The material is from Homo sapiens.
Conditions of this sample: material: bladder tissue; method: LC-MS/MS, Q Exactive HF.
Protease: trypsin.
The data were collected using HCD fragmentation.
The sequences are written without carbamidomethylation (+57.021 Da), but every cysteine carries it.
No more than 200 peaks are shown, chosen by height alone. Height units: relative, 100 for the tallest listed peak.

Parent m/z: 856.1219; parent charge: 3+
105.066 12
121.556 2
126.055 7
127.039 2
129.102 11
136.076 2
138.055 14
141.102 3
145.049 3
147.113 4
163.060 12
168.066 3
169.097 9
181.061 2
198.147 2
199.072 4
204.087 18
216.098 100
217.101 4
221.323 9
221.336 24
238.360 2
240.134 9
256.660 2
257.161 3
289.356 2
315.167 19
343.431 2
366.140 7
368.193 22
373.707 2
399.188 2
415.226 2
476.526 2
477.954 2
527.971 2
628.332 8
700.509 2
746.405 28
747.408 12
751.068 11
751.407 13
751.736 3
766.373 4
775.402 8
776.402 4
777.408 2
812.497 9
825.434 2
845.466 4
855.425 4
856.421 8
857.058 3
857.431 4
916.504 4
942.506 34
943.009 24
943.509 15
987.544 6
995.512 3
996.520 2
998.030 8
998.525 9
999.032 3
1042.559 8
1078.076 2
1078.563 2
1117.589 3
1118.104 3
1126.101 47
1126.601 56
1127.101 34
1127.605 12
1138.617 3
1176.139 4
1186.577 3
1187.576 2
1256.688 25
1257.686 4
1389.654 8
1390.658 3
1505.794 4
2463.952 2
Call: SQVPAAQPTAETKPATAAVPTSQSVK at M+1 [fairly high, 90%]
PTMs: none | Formula: C110H185N31O39 | Theoretical neutral mass: 2564.3446 Da | From protein: Zinc fingers and homeoboxes protein 1 (ZHX1, Q9UKY1) | Species: Homo sapiens | Measured neutral mass: 2565.344 Da (M+1 peak)
Fragment assignments:
129.10	y1-H2O
141.10	int PA-CO
147.11	y1
169.10	int PA
199.07	b2-NH3
216.10	b2
217.10	b2+i
240.13	int PAA
315.17	b3
368.19	int PAAQ
373.71	y7²⁺
399.19	int PTAE
628.33	int PTAETK
746.41	y7
747.41	y7+i
751.07	y23³⁺
751.41	y23³⁺+i
751.74	y23³⁺+2i
825.43	b17²⁺
845.47	y8
916.50	y9
942.51	y19²⁺
943.01	y19²⁺+i
943.51	y19²⁺+2i
987.54	y10
998.03	y20-NH3²⁺
998.53	y20-NH3²⁺+i
999.03	y20-NH3²⁺+2i
1117.59	y23-NH3²⁺
1126.10	y23²⁺
1126.60	y23²⁺+i
1127.10	y23²⁺+2i
1127.61	y23²⁺+3i
1256.69	y13
1257.69	y13+i